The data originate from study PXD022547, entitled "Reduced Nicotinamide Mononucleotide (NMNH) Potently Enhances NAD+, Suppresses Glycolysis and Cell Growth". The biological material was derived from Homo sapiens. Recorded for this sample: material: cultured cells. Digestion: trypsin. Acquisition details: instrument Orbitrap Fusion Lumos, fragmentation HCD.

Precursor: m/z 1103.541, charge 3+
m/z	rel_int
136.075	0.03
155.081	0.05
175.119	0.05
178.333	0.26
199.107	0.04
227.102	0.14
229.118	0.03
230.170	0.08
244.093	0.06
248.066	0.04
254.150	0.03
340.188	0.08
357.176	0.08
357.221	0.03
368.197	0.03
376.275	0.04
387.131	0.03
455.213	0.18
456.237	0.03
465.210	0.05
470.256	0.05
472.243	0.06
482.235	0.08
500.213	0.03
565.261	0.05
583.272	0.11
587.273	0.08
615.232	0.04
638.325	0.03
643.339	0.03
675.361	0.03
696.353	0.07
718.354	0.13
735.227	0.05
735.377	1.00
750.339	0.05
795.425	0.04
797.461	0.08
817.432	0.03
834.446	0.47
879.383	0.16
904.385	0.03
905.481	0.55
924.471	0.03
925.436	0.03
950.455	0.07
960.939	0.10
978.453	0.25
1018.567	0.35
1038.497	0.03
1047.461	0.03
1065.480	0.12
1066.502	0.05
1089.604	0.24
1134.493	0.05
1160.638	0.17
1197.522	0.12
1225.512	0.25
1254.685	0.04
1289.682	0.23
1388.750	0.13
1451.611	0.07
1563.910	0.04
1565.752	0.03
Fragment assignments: 136.08 Imm-Y, 155.08 internal PG, 175.12 y(1), 199.11 internal PE-CO, 227.10 internal PE, 229.12 internal EV, 244.09 internal DQ, 254.15 internal VPG, 340.19 internal PEL, 357.18 internal LDQ, 357.22 b(3), 387.13 internal C(cam)PE, 455.21 internal PELD, 465.21 y(4)-NH3, 470.26 internal LDQL, 482.24 y(4), 500.21 internal C(cam)PEL, 583.27 internal PELDQ, 587.27 b(5), 638.33 y(6), 696.35 internal PELDQL, 718.35 y(7)-NH3, 735.38 y(7), 750.34 b(6), 834.45 y(8), 879.38 b(7), 904.39 b(15)++, 905.48 y(9), 950.46 a(8), 960.94 b(16)++, 978.45 b(8), 1018.57 y(10), 1065.48 b(9), 1089.60 y(11), 1160.64 y(12), 1197.52 a(10), 1225.51 b(10), 1289.68 y(13), 1388.75 y(14), 1451.61 b(12)
Candidate: SLRDDYEVSC(cam)PELDQLVEAALAVPGVYGSR
Reliability: almost certain, 99%
Modifications: carbamidomethylation on C10
Chemical formula: C143H226N38O50S
Theoretical neutral mass: 3307.6031 Da
Explained intensity: 83%
Cleavages seen: 20 of 29
Protein match: Galactokinase (GALK1, P51570)
Organism: Homo sapiens
Observed mass: 3307.601 Da